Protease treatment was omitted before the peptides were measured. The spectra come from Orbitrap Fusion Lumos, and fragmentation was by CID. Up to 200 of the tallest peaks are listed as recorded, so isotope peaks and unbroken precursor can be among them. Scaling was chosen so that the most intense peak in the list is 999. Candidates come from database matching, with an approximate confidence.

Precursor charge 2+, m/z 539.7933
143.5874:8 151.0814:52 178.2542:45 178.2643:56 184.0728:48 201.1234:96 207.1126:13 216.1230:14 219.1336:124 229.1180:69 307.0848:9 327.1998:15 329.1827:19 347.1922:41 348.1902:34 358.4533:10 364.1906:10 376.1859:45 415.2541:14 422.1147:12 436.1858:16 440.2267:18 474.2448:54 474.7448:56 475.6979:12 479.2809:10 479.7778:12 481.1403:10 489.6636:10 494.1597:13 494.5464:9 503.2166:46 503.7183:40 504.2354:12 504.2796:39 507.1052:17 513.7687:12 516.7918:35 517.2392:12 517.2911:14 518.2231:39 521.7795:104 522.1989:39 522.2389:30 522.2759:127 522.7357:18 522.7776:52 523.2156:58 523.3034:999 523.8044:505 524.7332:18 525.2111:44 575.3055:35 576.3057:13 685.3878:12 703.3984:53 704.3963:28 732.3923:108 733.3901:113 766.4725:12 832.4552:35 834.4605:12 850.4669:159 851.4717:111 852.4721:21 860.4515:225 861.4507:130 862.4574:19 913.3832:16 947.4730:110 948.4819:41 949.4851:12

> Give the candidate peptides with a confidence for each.
DLFKDIQSL [0.99]

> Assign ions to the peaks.
219.1336 → y2
347.1922 → y3
575.3055 → y5
703.3984 → y6
850.4669 → y7
229.1180 → b2
376.1859 → b3
504.2796 → b4
732.3923 → b6
860.4515 → b7
474.2448 → b8^2
329.1827 → y3-H2O
685.3878 → y6-H2O
832.4552 → y7-H2O
201.1234 → a2
348.1902 → a3
704.3963 → a6
474.7448 → b8^2 isotope
576.3057 → y5 isotope
851.4717 → y7 isotope
852.4721 → y7 2nd isotope
861.4507 → b7 isotope
862.4574 → b7 2nd isotope

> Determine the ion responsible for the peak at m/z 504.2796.
What appears at m/z 504.2796 is b4, namely the first 4 residues (DLFK), charge 1+.

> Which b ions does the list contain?
b2, b3, b4, b6, b7 and b8.